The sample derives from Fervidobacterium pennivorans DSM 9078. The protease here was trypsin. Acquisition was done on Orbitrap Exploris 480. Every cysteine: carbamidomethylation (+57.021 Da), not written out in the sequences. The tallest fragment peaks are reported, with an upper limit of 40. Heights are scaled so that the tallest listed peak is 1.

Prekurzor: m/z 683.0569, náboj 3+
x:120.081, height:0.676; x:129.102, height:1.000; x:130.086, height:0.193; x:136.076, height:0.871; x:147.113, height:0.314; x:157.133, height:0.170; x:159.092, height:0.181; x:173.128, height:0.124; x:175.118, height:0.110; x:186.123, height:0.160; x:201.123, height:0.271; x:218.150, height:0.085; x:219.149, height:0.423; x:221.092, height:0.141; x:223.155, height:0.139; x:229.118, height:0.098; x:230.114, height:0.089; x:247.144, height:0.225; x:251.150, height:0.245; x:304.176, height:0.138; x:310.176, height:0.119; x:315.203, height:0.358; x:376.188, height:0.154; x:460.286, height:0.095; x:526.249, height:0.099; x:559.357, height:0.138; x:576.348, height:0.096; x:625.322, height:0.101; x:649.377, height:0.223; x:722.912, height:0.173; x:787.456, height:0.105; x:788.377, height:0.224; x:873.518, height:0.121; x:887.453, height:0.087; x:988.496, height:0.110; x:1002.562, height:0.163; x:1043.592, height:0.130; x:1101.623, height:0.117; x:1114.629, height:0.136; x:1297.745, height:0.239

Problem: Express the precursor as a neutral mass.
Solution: In daltons, 2046.149, from (m/z − 1.00728) × 3.

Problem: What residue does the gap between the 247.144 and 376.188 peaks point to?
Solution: For a gap of 129.044, the match is glutamate (E), with residue mass 129.043.

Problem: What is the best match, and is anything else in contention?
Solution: FVEVKFPVVEADKVTLAR
Confidence: confident, 99%

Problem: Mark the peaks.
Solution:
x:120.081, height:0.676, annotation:immonium F; x:129.102, height:1.000, annotation:?; x:130.086, height:0.193, annotation:?; x:136.076, height:0.871, annotation:?; x:147.113, height:0.314, annotation:?; x:157.133, height:0.170, annotation:?; x:159.092, height:0.181, annotation:?; x:173.128, height:0.124, annotation:?; x:175.118, height:0.110, annotation:y(1); x:186.123, height:0.160, annotation:?; x:201.123, height:0.271, annotation:?; x:218.150, height:0.085, annotation:?; x:219.149, height:0.423, annotation:a(2); x:221.092, height:0.141, annotation:?; x:223.155, height:0.139, annotation:?; x:229.118, height:0.098, annotation:?; x:230.114, height:0.089, annotation:?; x:247.144, height:0.225, annotation:b(2); x:251.150, height:0.245, annotation:?; x:304.176, height:0.138, annotation:?; x:310.176, height:0.119, annotation:?; x:315.203, height:0.358, annotation:?; x:376.188, height:0.154, annotation:b(3); x:460.286, height:0.095, annotation:y(4); x:526.249, height:0.099, annotation:?; x:559.357, height:0.138, annotation:y(5); x:576.348, height:0.096, annotation:?; x:625.322, height:0.101, annotation:?; x:649.377, height:0.223, annotation:y(12)^2; x:722.912, height:0.173, annotation:y(13)^2; x:787.456, height:0.105, annotation:?; x:788.377, height:0.224, annotation:?; x:873.518, height:0.121, annotation:y(8); x:887.453, height:0.087, annotation:?; x:988.496, height:0.110, annotation:?; x:1002.562, height:0.163, annotation:y(9); x:1043.592, height:0.130, annotation:?; x:1101.623, height:0.117, annotation:y(10); x:1114.629, height:0.136, annotation:?; x:1297.745, height:0.239, annotation:y(12)

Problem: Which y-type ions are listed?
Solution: y1, y4, y5, y8, y9, y10, y12 and y13.

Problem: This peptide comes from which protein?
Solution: SMODS-associated and fused to various effectors domain-containing protein (Ferpe_1557, H9UDN1), residues 88 to 105.